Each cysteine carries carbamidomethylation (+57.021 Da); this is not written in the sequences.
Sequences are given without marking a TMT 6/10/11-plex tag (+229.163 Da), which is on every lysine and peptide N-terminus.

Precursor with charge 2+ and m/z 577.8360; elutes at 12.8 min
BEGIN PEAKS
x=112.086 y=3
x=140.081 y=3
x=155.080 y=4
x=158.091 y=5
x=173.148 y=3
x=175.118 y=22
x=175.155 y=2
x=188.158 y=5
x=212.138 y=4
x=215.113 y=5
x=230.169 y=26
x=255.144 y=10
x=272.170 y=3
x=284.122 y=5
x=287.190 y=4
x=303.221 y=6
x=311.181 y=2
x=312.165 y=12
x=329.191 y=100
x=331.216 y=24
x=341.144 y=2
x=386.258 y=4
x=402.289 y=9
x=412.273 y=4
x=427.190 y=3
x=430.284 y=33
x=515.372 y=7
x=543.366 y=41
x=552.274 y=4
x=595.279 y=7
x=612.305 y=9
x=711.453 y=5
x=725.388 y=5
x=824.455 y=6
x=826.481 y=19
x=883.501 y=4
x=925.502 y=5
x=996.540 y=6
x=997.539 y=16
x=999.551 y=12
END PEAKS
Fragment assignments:
175.118 y1 +R
272.170 y2 +P
329.191 y3 +G
612.305 y6 +PAD
725.388 y7 +L
824.455 y8 +V
331.216 b1 +T
430.284 b2 +V
543.366 b3 +L
711.453 b5 +PA
826.481 b6 +D
883.501 b7 +G
158.091 y1-NH3
255.144 y2-NH3
311.181 y3-H2O
312.165 y3-NH3
427.190 y4-NH3
595.279 y6-NH3
412.273 b2-H2O
303.221 a1
402.289 a2
515.372 a3
155.080 int(GP)
284.122 int(PAD)
341.144 int(PADG)
112.086 imm. R-NH3
230.169 whole tag
Suggested sequence: TVLPADGPR
Confidence: 99%
Also possible: none in contention
Chemical formula: C48[13C]4H88N13[15N]O15
Mass error: -7.2 ppm
Matched intensity: 84%
Backbone bonds with an ion: 7 of 8
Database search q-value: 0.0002

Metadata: Cleavage enzyme: trypsin. Note that fragmentation was by HCD.